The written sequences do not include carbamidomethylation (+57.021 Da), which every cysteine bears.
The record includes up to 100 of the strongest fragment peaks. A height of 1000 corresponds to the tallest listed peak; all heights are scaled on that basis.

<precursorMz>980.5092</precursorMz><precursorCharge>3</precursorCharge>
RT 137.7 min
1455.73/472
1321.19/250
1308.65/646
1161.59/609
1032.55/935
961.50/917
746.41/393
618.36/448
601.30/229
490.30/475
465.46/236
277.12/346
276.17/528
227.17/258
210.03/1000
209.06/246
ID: LLWGGTAKPDAFVQFFEASQQQTLTR
Chance of being right: 0.90
Matched intensity: 75%
From protein: Uncharacterized protein (LtaPh_2209500, A0A640KGX4)
Location: 224-249
Taxon: Leishmania tarentolae
Order not shown by the fragments: W3-Q14, S19-Q20, T23-L24, T25-R26
Marked peaks:
227.17 → b2
276.17 → y2
277.12 → FE internal
490.30 → y4
618.36 → y5
746.41 → y6
961.50 → y8
1032.55 → y9
1161.59 → y10
1308.65 → y11
1455.73 → y12

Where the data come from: Species listed for the study: Leishmania tarentolae and Trypanosoma cruzi cruzi. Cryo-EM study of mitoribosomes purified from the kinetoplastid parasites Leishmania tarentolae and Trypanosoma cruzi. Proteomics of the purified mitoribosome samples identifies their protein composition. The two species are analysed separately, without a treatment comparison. The peptides result from digestion with trypsin. The mass spectrometer used for acquisition was Q Exactive.